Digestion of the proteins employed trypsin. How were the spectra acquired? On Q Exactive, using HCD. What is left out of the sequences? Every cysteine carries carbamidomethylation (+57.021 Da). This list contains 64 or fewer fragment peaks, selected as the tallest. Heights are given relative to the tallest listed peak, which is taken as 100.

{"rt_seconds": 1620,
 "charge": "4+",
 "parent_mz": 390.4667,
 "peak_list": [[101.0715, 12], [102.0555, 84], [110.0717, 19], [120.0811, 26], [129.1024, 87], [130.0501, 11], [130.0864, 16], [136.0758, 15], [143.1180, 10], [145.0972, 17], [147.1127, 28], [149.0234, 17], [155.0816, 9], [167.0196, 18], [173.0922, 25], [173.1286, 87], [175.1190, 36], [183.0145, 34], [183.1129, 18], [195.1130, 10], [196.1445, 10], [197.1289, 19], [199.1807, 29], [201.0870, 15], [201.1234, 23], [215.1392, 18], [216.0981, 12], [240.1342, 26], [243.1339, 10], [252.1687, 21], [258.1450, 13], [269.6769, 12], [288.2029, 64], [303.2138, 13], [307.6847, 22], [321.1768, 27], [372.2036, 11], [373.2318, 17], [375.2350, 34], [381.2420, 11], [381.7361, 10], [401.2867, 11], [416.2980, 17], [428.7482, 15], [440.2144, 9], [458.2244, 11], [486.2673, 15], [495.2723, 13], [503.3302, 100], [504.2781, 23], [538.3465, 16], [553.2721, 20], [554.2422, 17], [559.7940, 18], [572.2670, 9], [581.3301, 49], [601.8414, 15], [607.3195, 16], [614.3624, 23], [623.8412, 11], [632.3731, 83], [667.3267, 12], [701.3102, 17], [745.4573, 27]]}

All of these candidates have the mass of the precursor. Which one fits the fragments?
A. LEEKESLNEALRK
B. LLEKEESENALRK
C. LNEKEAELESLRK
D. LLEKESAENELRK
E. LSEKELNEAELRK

Best fit: C

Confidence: 98%
Labelled peaks: E immonium (102.0555), y1-H2O (129.1024), y1-NH3 (130.0864), y1 (147.1127), y4++ (252.1687), y2 (303.2138), y5-H2O++ (307.6847), y6++ (373.2318), y3 (416.2980), y7-H2O++ (428.7482), EKEA internal (458.2244), ESLR internal (486.2673), y4 (503.3302), y10++ (601.8414), y5-H2O (614.3624), y5 (632.3731), y6 (745.4573)